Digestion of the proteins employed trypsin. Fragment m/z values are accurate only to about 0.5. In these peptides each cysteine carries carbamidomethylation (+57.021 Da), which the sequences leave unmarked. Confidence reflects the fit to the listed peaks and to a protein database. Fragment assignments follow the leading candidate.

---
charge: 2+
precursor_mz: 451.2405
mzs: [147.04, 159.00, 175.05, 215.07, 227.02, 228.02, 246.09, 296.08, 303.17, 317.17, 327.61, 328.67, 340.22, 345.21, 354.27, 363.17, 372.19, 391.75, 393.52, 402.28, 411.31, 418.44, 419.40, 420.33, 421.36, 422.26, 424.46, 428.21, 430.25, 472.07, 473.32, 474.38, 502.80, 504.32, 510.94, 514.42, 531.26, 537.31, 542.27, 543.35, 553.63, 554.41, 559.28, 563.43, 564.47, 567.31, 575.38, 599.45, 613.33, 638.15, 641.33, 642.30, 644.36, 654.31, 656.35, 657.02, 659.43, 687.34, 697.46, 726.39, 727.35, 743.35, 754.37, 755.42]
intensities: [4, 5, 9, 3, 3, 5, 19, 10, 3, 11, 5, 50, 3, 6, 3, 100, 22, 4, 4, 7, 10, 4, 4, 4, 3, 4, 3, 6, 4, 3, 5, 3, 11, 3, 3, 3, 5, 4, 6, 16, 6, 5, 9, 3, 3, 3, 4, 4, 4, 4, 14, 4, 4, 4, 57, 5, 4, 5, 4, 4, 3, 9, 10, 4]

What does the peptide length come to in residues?
It has 9 residues.

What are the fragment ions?
363.17: y7-H2O++, 656.35: y6+, 328.67: y6++, 372.19: y7++, 246.09: b3+ or y2+, 317.17: y3+, 743.35: y7+, 175.05: y1+, 559.28: y5+, 542.27: y5-NH3+, 159.00: b2+, 430.25: y4+, 726.39: y7-NH3+, 567.31: b6-H2O+, 727.35: b8+

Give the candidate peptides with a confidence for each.
TGSPELAAR - 99%

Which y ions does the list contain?
y1, y3, y4, y5, y6 and y7.